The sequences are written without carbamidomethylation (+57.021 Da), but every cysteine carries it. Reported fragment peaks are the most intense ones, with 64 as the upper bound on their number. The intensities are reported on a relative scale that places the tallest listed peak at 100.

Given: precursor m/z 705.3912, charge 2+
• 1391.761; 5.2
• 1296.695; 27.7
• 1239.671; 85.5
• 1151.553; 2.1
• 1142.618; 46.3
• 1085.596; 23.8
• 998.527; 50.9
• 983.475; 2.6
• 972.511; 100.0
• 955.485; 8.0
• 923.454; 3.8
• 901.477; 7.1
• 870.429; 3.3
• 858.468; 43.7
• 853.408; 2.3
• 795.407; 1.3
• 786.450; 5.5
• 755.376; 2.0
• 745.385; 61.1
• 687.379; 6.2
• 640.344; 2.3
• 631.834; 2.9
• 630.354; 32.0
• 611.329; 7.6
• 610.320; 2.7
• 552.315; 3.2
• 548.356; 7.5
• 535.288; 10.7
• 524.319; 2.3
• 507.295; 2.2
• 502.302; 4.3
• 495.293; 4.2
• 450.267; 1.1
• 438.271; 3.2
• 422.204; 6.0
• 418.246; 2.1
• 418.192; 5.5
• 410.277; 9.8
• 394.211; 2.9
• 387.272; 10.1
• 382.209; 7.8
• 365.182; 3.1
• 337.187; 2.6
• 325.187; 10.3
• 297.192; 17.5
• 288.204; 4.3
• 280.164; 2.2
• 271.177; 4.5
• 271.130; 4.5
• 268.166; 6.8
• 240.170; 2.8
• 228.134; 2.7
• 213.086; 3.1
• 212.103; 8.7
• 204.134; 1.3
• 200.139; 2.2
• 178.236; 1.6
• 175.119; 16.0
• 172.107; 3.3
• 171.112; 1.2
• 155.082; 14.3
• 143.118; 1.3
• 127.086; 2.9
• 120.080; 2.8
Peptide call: LGPGLNIDQDVIR (0.99)
Precursor mass error: +0.3 ppm; Intensity explained: 80%; Cleavages seen: 12 of 12; Neutral mass: 1408.768 Da; Order not shown by the fragments: none
Ion assignments:
127.086: int GP-CO
143.118: a2
155.082: int GP
171.112: b2
175.119: y1
200.139: int LN-CO
212.103: int GPG
228.134: int LN
240.170: a3
268.166: b3
271.177: y2-NH3
288.204: y2
297.192: a4
325.187: b4
382.209: int PGLN
387.272: y3
410.277: a5
438.271: b5
495.293: int PGLNI
502.302: y4
524.319: a6
535.288: b6-NH3
552.315: b6
610.320: int PGLNID
611.329: y11-H2O++
630.354: y5
745.385: y6
858.468: y7
955.485: y8-NH3
972.511: y8
1085.596: y9
1142.618: y10
1239.671: y11
1296.695: y12

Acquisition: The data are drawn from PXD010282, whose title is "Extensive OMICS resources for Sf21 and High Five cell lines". The study covers Spodoptera frugiperda and Trichoplusia ni. Sample conditions: strain: High Five; material: cells; extract: tryptic peptides, high pH reversed-phase prefractionated; method: MaxQuant Andromeda peak list, HCD FTMS. Enzyme used for proteolysis: trypsin. Where isotope peaks gave a fragment's charge, it was converted to its singly charged m/z.